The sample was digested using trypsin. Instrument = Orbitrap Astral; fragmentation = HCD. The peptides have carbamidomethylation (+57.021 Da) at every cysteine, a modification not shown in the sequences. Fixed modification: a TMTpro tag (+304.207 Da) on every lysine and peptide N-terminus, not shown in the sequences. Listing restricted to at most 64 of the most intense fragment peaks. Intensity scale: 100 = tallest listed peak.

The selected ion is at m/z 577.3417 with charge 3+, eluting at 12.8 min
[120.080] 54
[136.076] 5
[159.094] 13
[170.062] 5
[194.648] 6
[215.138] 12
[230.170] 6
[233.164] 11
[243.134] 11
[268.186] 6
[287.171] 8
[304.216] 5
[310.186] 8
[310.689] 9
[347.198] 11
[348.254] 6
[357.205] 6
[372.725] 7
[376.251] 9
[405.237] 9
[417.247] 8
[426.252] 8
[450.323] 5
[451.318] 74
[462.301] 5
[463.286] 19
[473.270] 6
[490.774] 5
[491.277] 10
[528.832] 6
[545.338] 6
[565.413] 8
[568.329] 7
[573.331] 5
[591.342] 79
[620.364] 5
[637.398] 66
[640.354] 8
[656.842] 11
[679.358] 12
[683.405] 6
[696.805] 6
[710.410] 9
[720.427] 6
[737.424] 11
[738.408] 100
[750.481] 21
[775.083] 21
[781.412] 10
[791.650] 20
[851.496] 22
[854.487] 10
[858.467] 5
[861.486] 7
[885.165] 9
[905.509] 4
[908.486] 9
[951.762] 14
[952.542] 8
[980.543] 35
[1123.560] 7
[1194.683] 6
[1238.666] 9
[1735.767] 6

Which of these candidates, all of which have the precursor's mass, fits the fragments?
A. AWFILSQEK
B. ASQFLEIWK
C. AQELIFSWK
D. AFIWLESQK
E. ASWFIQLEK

The answer is B, ASQFLEIWK. The number of matched b and y ions is 2 for A, 9 for B, 3 for C, 2 for D and 3 for E.

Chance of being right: 99%
Interpreted peaks: b4 738.408, b3 591.342, y1 451.318, y2 637.398, immonium F 120.080, b6 980.543, b5 851.496, y3 750.481, b2 463.286, immonium W 159.094, int LE-CO 215.138, int LE 243.134, b1 376.251, y2-NH3++ 310.689, a4 710.410, a6 952.542, a1 348.254, b3-H2O 573.331, y2-NH3 620.364